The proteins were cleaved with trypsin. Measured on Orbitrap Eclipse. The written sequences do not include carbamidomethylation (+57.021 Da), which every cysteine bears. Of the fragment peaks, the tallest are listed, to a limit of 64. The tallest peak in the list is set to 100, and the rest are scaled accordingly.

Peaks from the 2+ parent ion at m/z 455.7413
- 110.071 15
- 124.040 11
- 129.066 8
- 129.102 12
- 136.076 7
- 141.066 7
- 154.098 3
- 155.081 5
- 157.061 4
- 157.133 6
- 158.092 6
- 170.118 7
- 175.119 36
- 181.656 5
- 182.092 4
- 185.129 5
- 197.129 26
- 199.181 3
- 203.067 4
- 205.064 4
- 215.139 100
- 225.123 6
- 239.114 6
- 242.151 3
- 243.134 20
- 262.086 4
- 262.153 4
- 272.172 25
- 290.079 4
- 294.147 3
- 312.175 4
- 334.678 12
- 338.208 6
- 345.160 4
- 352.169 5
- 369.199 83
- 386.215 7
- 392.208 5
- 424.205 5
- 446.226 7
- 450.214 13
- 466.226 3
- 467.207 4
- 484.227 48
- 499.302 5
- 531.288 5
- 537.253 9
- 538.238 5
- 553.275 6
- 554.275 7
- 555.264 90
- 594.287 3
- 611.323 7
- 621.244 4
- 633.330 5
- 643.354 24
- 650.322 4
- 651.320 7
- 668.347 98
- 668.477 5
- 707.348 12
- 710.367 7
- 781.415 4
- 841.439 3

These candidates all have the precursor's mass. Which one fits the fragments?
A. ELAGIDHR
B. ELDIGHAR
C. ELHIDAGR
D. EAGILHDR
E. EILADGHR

E

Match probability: 0.99
Interpreted peaks: 175.12 is y1, 312.18 is y2, 369.20 is y3, 484.23 is y4, 555.26 is y5, 668.35 is y6, 334.68 is y6^2, 243.13 is b2, 158.09 is y1-NH3, 352.17 is y3-NH3, 537.25 is y5-H2O, 538.24 is y5-NH3, 651.32 is y6-NH3, 225.12 is b2-H2O, 338.21 is b3-H2O, 215.14 is a2, 157.13 is internal-LA-CO, 185.13 is internal-LA, 110.07 is immonium H